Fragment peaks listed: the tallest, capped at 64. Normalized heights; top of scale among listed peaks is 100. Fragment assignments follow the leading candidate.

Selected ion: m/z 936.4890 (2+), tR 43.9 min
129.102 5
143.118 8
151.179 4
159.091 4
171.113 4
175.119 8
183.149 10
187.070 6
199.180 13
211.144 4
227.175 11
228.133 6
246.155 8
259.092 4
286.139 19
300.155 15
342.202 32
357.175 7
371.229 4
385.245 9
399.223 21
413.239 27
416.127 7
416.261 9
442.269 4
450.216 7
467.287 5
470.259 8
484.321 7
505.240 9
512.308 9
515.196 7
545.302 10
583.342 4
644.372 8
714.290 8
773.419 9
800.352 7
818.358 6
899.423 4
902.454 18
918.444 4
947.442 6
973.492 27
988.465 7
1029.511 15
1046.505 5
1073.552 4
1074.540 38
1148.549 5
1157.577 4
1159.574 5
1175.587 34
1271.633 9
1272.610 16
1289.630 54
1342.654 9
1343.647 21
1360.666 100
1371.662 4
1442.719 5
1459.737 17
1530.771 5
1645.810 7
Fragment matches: y1 +R 175.119, y2 +A 246.155, y4 +AV 416.261, y5 +E 545.302, y6 +V 644.372, y7 +E 773.419, y8 +E 902.454, y9 +A 973.492, y10 +T 1074.540, y11 +T 1175.587, y12 +N 1289.630, y13 +A 1360.666, y14 +V 1459.737, y15 +A 1530.771, y16 +D 1645.810, b2 +LL 227.175, b3 +D 342.202, b4 +A 413.239, b5 +V 512.308, b6 +A 583.342, y11-H2O 1157.577, y12-NH3 1272.610, y13-H2O 1342.654, y13-NH3 1343.647, y14-NH3 1442.719, a2 199.180, a4 385.245, internal-AV-CO 143.118, internal-AV 171.113, internal-DA 187.070, internal-EE 259.092, internal-DAV 286.139, internal-LDA 300.155, internal-DAVA 357.175, internal-LDAV 399.223
Hits:
* LLDAVANTTAEEVEAVAR (high)
Calculated monoisotopic mass: 1870.9636 Da; Backbone bonds with an ion: 15 of 17; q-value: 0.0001; Protein match: Peptidase M16 inactive domain-containing protein (TGGT1_214490, S7W5N7); Taxon: Toxoplasma gondii; Precursor neutral mass: 1870.963 Da

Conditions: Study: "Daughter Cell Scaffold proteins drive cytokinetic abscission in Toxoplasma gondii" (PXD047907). The analysed material came from Toxoplasma gondii GT1. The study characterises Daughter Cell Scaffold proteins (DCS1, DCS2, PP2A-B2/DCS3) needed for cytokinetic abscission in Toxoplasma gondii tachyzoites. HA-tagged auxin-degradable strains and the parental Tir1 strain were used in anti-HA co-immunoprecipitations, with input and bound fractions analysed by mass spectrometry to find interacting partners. Recorded for this sample: material: tachyzoites. Cleavage enzyme: trypsin. The mass spectrometer used for acquisition was Q Exactive.